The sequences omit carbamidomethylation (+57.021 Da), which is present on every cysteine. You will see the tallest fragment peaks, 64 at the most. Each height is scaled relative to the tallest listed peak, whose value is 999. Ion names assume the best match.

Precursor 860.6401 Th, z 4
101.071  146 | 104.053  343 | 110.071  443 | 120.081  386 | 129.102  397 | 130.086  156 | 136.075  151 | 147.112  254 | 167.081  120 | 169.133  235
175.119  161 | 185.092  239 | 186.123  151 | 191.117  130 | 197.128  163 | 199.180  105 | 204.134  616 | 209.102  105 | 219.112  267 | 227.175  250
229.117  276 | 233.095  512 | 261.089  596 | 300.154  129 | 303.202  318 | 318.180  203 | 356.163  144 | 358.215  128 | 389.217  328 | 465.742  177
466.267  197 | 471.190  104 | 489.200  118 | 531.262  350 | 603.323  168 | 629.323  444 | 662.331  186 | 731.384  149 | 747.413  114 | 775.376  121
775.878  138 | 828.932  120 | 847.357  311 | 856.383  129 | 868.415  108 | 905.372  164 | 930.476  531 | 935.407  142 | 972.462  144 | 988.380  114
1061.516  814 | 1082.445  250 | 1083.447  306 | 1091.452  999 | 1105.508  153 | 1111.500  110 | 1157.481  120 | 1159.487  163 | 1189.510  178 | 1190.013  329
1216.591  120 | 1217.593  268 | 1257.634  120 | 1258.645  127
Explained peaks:
147.112	y1+ +K
204.134	y2+ +G
303.202	y3+ +V
466.267	y4+ +Y
603.323	y5+ +H
731.384	y6+ +Q
930.476	y8+ +AQ
465.742	y8++
1061.516	y9+ +M
531.262	y9++
1257.634	y11+ +PV
629.323	y11++
261.089	b2+ +EM
489.200	b4+ +ID
1091.452	b18++
1189.510	b20++ +PV
129.102	y1-H2O+
130.086	y1-NH3+
186.123	y2-H2O+
356.163	b3-H2O+
471.190	b4-H2O+
1082.445	b18-H2O++
233.095	a2+
169.133	PV-CO internal
197.128	PV internal
209.102	HA internal
229.117	ID internal
101.071	immonium Q
104.053	immonium M
110.071	immonium H
120.081	immonium F
136.075	immonium Y
1190.013	b20++ isotope
1258.645	y11+ isotope
Peptide matches:
#1 EMIDPDKFCSLCHATFNDPVMAQQHYVGK selected as M+1	highly likely, 90%
Theoretical neutral mass: 3437.5301 Da
Taxon: Homo sapiens

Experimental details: Derived from Homo sapiens. Recorded for this sample: method: strong cation exchange fractionation; extract: strong cation exchange peptide fraction; fraction: SCX fraction X. Proteolysis was carried out with trypsin. Note that fragmentation was by HCD.